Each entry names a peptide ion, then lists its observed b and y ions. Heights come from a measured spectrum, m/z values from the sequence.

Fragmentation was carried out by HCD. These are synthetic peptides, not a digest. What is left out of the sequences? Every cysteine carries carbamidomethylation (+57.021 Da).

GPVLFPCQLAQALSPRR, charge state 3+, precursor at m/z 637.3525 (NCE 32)
155.081(180) [b2]  175.119(30) [y1]  254.150(200) [b3]  367.234(70) [b4]
514.302(40) [b5]  570.336(10) [y10++]  650.351(40) [y11++]  698.878(999) [y12++]
772.412(569) [y13++]  828.954(380) [y14++]  878.488(110) [y15++]

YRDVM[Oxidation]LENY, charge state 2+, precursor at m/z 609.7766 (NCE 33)
182.081(410) [y1]  267.637(30) [b4++]  296.124(300) [y2]  320.172(60) [b2]
341.155(350) [b5++]  397.697(80) [b6++]  425.167(20) [y3]  435.199(140) [b3]
462.218(30) [b7++]  519.240(10) [b8++]  534.267(350) [b4]  681.302(999) [b5]
794.387(519) [b6]  923.429(699) [b7]  1037.472(210) [b8]  1055.483(10) [y8]

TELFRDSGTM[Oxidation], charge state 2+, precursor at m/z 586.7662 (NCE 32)
166.053(801) [y1]  231.098(999) [b2]  267.101(209) [y2]  324.122(33) [y3]
344.182(132) [b3]  471.721(22) [y8++]  647.351(66) [b5]  682.282(198) [y6]
762.378(110) [b6]  829.351(549) [y7]  849.410(110) [b7]  906.432(340) [b8]
942.435(922) [y8]  1007.479(307) [b9]  1071.478(66) [y9]

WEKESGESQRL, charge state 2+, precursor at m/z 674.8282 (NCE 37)
288.203(30) [y2]  316.129(100) [b2]  345.182(10) [y6++]  416.262(40) [y3]
444.224(20) [b3]  503.294(210) [y4]  517.267(250) [y9++]  573.267(90) [b4]
581.789(30) [y10++]  609.281(10) [b10++]  632.336(50) [y5]  660.299(10) [b5]
689.358(320) [y6]  776.390(999) [y7]  905.432(989) [y8]  1033.527(549) [y9]
1162.570(190) [y10]